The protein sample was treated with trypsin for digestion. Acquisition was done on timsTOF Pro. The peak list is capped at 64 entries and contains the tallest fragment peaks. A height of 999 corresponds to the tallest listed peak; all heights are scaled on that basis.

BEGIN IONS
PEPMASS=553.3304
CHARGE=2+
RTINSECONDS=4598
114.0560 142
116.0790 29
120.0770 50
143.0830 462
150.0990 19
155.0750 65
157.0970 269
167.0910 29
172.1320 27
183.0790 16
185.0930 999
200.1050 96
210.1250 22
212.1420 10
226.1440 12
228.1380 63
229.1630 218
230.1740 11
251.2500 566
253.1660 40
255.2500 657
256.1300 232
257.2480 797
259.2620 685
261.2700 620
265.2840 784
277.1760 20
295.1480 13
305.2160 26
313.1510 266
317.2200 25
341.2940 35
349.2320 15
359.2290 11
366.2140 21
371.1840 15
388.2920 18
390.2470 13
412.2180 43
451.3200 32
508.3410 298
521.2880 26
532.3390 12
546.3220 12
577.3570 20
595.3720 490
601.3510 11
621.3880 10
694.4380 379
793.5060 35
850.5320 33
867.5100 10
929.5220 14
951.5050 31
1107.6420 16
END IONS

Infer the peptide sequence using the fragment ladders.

The precursor at m/z 553.3304, charge 2+, has a neutral mass of 1104.646 Da.

y ions, from the C-terminus, starting at water plus a proton (19.018):
y1 451.3200: +432.3022 = K(+304.21)
y2 508.3410: +57.0210 = G
y3 595.3720: +87.0310 = S
y4 694.4380: +99.0660 = V
y5 793.5060: +99.0680 = V
y6 850.5320: +57.0260 = G
Subtract the last y ion from the whole peptide (MH+): 255.12 = an unassigned stretch

The b series goes from the N-terminus, and its starting value is a proton (1.007):
b1 114.0560: +113.0487 = A with the terminal +42.01
b2 185.0930: +71.0370 = A
b3 256.1300: +71.0370 = A
b4 313.1510: +57.0210 = G
b5 412.2180: +99.0670 = V

Peptide matched to the spectrum: [+42.0106]-AAAGVVSGK[+304.2071], computed mass 1104.646 Da.

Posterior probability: 99%
Ions assigned: b2 = 185.0930; y3 = 595.3720; y4 = 694.4380; y2 = 508.3410; a2 = 157.0970; b4 = 313.1510; b3 = 256.1300; b1 = 114.0560; int(AAG) = 200.1050; a3 = 228.1380; b5 = 412.2180; y5 = 793.5060; y6 = 850.5320; y1 = 451.3200; cleaved tag = 305.2160; y3-H2O = 577.3570